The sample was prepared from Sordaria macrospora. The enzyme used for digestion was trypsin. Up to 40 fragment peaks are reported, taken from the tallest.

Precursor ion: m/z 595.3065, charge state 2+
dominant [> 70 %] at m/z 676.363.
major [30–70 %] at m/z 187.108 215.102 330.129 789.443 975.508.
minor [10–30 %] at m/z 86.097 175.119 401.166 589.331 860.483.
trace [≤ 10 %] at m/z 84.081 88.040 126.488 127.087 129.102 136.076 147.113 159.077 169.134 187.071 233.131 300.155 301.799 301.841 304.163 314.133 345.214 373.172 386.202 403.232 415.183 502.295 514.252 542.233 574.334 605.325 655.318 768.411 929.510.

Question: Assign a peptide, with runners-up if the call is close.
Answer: DVDAISSVVER (high, 99%)

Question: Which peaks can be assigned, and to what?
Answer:
y1: 175.119
y2: 304.163
y3: 403.232
y4: 502.295
y5: 589.331
y6: 676.363
y7: 789.443
y8: 860.483
y9: 975.508
b2: 215.102
b3: 330.129
b4: 401.166
b5: 514.252
y3-NH3: 386.202
a1: 88.040
a2: 187.108
a4: 373.172
internal DA-CO: 159.077
internal DA: 187.071
internal DAI: 300.155
Imm-L/I: 86.097

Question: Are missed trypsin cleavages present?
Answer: Missed cleavages: none.

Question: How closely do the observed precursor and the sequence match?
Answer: m/z calculated: 595.3066. Resulting error: -0.2 ppm.

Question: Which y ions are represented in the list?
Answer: y1, y2, y3, y4, y5, y6, y7, y8 and y9.